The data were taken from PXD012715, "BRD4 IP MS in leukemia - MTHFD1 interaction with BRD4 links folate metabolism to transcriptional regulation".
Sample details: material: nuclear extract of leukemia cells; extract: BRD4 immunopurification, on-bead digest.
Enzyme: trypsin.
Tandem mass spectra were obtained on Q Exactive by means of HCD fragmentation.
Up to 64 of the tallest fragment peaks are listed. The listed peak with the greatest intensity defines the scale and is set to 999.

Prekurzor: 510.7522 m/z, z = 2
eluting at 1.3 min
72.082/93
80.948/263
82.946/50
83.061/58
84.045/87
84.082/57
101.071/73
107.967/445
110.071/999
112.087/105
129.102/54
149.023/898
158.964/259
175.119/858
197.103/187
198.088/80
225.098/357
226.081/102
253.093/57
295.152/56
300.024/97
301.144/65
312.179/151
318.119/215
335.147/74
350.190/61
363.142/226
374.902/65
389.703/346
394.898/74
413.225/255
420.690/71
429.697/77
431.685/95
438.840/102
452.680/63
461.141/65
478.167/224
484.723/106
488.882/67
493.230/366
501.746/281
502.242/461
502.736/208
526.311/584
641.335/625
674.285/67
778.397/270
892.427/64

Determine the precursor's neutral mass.
From (m/z − 1.00728) × 2 we get 1019.490 Da.

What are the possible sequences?
- QNHDLTHR, probability 99%

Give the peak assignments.
immonium H at 110.071, y1+ at 175.119, y5+ at 641.335, y4+ at 526.311, p-NH3++ at 502.242, b2-H2O+ at 225.098, y6++ at 389.703, p-H2O++ at 501.746, y6+ at 778.397, y3+ at 413.225, b3-NH3+ at 363.142, b4-NH3+ at 478.167, y2+ at 312.179, immonium R-NH3 at 112.087, b2-NH3+ at 226.081, immonium Q-NH3 at 84.045, a1+ at 101.071, y7+ at 892.427, int HD at 253.093, y2-NH3+ at 295.152